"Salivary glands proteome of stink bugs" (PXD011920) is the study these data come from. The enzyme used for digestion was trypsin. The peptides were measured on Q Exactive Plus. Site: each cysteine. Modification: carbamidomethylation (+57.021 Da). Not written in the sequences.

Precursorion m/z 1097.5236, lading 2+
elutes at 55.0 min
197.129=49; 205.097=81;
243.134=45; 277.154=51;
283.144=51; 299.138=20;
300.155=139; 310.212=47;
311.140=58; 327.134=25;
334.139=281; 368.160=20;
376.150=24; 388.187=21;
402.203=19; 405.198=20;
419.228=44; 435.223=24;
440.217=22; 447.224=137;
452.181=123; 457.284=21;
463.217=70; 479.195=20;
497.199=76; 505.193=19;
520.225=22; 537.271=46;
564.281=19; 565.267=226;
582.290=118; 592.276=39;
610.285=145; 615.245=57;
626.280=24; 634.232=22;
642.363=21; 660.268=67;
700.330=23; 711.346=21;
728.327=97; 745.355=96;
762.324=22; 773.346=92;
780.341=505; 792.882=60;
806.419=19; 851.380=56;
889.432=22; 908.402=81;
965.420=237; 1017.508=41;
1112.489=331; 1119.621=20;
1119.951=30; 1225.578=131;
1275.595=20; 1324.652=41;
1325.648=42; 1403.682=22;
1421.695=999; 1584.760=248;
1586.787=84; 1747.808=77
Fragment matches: 405.198: y3 +EEK | 520.225: y4 +D | 780.341: y6 +PY | 851.380: y7 +A | 908.402: y8 +G | 965.420: y9 +G | 1112.489: y10 +F | 1225.578: y11 +I | 1324.652: y12 +V | 1421.695: y13 +P | 711.346: y13 2+ | 1584.760: y14 +Y | 792.882: y14 2+ | 1747.808: y15 +Y | 205.097: b2 +FG | 334.139: b3 +E | 447.224: b4 +L | 610.285: b5 +Y | 773.346: b6 +Y | 762.324: y6-H2O | 1403.682: y13-H2O | 592.276: b5-H2O | 1325.648: b12-H2O | 419.228: a4 | 582.290: a5 | 745.355: a6 | 197.129: internal PV | 243.134: internal EL | 277.154: internal LY | 299.138: internal YY-CO | 300.155: internal GEL | 310.212: internal PVI | 327.134: internal YY | 376.150: internal PYD | 440.217: internal LYY | 457.284: internal PVIF | 463.217: internal GELY | 505.193: internal PYDE | 537.271: internal LYYP | 634.232: internal PYDEE
Ranking:
  FGELYYPVIFGGAPYDEEK 0.99
Molecular formula: C106H144N20O31
Theoretical neutral mass: 2193.0306 Da
Share of listed intensity explained: 79%
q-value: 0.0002
Observed mass: 2193.033 Da